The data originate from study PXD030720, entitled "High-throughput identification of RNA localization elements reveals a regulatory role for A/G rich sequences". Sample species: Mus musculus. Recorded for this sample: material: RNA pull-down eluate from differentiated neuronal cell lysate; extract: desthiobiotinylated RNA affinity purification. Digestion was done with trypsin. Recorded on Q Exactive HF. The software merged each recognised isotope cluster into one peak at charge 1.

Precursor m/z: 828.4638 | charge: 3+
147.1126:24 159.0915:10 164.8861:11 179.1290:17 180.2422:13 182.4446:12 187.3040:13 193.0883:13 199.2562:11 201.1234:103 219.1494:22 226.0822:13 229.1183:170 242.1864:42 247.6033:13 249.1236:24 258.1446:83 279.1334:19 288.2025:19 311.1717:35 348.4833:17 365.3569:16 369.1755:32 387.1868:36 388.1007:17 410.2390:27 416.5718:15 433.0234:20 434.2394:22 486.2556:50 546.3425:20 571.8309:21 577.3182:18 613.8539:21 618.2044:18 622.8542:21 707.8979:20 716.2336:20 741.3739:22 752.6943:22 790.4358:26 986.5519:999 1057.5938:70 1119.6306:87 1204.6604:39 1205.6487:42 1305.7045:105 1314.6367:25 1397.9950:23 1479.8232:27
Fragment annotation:
147.1126 y1 +K
577.3182 y5
790.4358 y7 +NV
986.5519 y9 +PV
1057.5938 y10 +A
229.1183 b2 +VE
387.1868 b4 +TG
486.2556 b5 +V
1119.6306 y22-NH3^2
369.1755 b4-H2O
1479.8232 b15-H2O
201.1234 a2
242.1864 internal LK
258.1446 internal TGV
311.1717 internal PVN
410.2390 internal PVNV
Best hit: VETGVLKPGM(ox)VVTVAPVNVTTEVK - very likely, 90%
Chemical formula: C110H191N27O35S | Calculated mass: 2482.3717 Da | Precursor mass error: -0.8 ppm | Share of listed intensity explained: 71% | Bond coverage: 8 of 23 | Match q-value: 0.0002 | Protein match: Elongation factor 1-alpha (Eef1a1, Q3UZQ3) | Location: 267-290 | Species: Mus musculus | Observed mass: 2482.370 Da | Residues whose order the peaks leave open: V1-E2, T3-G4, L6-V14, P16-V17, N18-V19, T20-V23